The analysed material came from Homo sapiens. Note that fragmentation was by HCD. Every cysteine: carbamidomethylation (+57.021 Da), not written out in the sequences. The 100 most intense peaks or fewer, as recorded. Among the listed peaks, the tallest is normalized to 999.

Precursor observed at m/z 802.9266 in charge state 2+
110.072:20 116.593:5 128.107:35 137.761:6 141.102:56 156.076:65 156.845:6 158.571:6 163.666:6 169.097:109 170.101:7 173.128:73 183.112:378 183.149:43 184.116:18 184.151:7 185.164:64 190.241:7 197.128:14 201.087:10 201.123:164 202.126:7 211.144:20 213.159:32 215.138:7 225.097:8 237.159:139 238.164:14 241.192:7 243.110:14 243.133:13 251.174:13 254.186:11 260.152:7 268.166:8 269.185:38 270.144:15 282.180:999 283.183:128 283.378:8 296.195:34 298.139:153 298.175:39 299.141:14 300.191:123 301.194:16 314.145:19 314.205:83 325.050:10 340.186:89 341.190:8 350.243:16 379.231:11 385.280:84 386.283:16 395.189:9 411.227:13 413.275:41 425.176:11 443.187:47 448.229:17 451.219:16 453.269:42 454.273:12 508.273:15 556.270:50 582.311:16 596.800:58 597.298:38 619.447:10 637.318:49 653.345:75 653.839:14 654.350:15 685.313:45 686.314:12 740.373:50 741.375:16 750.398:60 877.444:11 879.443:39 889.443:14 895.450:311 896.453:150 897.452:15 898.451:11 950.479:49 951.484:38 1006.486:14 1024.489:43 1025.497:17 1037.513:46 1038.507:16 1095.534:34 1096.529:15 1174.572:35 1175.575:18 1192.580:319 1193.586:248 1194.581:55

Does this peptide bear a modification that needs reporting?
None to report.

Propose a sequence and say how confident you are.
VTVLPAEPIEIEASH
Conf.: 99%

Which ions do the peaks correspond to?
- y1, 156.076
- y2, 243.110
- y3, 314.145
- y4, 443.187
- y5, 556.270
- y6, 685.313
- y8, 895.450
- y8^2, 448.229
- y9, 1024.489
- y10, 1095.534
- y11, 1192.580
- y11^2, 596.800
- b2, 201.123
- b3, 300.191
- b4, 413.275
- y2-H2O, 225.097
- y4-H2O, 425.176
- y8-H2O, 877.444
- y9-H2O, 1006.486
- y11-H2O, 1174.572
- b2-H2O, 183.112
- b3-H2O, 282.180
- a2, 173.128
- a4, 385.280
- internal-PA-CO, 141.102
- internal-PA, 169.097
- internal-LP-CO, 183.149
- internal-VL-CO, 185.164
- internal-AE, 201.087
- internal-LP, 211.144
- internal-VL, 213.159
- internal-IE-CO, 215.138
- internal-IE, 243.133
- internal-TVL-H2O, 296.195
- internal-PAE, 298.139
- internal-TVL, 314.205
- internal-EPI, 340.186
- internal-PAEP, 395.189
- internal-PIEI, 453.269
- internal-PAEPI, 508.273
- internal-PIEIE, 582.311
- internal-PAEPIE, 637.318
- internal-PIEIEA, 653.345
- imm H, 110.072
- internal-PA M+1, 170.101
- b2-H2O M+1, 184.116
- internal-LP-CO M+1, 184.151
- b2 M+1, 202.126
- b3-H2O M+1, 283.183
- internal-PAE M+1, 299.141
- b3 M+1, 301.194
- internal-EPI M+1, 341.190
- a4 M+1, 386.283
- internal-PIEI M+1, 454.273
- y11^2 M+1, 597.298
- internal-PIEIEA M+1, 654.350
- y6 M+1, 686.314
- y8 M+1, 896.453
- y8 M+2, 897.452
- y8 M+3, 898.451
- y9 M+1, 1025.497
- y10 M+1, 1096.529
- y11-H2O M+1, 1175.575
- y11 M+1, 1193.586
- y11 M+2, 1194.581

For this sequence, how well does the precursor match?
Against the calculated m/z of 802.9301, the error is -4.4 ppm.